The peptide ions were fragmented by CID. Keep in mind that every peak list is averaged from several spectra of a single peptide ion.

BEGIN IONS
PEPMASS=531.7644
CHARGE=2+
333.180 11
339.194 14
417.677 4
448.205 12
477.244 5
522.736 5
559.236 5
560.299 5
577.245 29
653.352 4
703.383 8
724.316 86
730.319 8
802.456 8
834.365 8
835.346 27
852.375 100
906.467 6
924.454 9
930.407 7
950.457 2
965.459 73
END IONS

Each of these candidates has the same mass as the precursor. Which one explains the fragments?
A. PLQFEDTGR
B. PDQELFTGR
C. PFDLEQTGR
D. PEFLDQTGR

Candidate A: PLQFEDTGR. Looking at matched b and y ions, we get 8 for A, 3 for B, 4 for C and 3 for D.

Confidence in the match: secure
Peak labels:
y_3: 333.180
y_4: 448.205
y_5: 577.245
y_6: 724.316
y_7: 852.375
y_8: 965.459
b_3: 339.194
b_6: 730.319
y_5-H2O: 559.236
y_7-H2O: 834.365
y_7-NH3: 835.346
y_7-H2O++: 417.677
prec-H2O++: 522.736